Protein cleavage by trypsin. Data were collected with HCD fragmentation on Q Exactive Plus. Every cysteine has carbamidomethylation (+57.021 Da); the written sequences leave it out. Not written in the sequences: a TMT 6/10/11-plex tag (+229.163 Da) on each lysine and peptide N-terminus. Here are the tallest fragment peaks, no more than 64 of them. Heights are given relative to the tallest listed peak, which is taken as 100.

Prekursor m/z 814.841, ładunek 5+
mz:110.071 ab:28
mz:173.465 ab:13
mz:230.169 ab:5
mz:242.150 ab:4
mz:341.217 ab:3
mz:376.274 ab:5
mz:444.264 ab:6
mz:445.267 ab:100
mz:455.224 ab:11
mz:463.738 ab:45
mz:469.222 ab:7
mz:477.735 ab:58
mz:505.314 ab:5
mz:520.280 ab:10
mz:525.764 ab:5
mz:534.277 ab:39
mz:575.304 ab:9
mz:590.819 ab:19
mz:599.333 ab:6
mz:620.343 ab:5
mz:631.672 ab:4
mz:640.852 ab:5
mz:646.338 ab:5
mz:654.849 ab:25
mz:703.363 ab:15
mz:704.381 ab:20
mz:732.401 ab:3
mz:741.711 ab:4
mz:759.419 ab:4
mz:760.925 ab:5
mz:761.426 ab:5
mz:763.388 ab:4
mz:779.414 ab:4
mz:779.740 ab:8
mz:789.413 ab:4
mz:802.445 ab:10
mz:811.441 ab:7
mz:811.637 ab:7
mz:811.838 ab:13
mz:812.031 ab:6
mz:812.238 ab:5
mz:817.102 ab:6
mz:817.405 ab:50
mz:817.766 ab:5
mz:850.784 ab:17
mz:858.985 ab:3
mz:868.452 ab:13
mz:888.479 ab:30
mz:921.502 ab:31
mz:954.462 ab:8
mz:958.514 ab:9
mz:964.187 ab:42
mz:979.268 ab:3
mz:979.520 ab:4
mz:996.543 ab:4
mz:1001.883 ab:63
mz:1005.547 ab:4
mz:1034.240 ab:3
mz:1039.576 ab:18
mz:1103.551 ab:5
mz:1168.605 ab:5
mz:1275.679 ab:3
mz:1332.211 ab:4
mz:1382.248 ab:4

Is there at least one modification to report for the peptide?
The answer is no.

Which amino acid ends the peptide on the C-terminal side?
Lysine, symbol K.

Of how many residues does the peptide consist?
Residue count: 31.

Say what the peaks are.
110.071,immonium H
230.169,whole tag
242.150,int(LQ)
341.217,int(LQV)
376.274,y1+
444.264,b2+
445.267,y5++
469.222,b6-NH3++
477.735,b6++
505.314,y2+
525.764,b7-NH3++
534.277,b7++
575.304,b3+
590.819,b8++
620.343,y3+
646.338,y9++
654.849,b9++
703.363,b4+
704.381,b10++
741.711,y17+++
759.419,y4-NH3+
760.925,b11++
761.426,b11++ M+1
763.388,y11++
779.414,y18+++
789.413,a5+
802.445,b12-H2O++
811.441,b12++
817.102,y19+++
817.405,b5+
850.784,y20+++
858.985,b13-H2O++
868.452,y13++
888.479,y21+++
921.502,y22+++
954.462,b6+
964.187,y23+++
1001.883,y24+++
1039.576,y25+++
1103.551,y17-NH3++
1168.605,y18++
1275.679,y20++
1332.211,y21++

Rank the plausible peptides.
DVMQNHLLQVLTLLAMERPISFSAEDIRDEK (very high, 99%)

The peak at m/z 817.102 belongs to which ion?
m/z 817.102, ion y19+++, the last 19 residues (LLAMERPISFSAEDIRDEK), charge 3+.

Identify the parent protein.
Glucose-6-phosphate 1-dehydrogenase (CTHT_0057650, G0SCL4, Chaetomium thermophilum), residues 245 to 275.

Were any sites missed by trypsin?
Uncut after R28; total 1.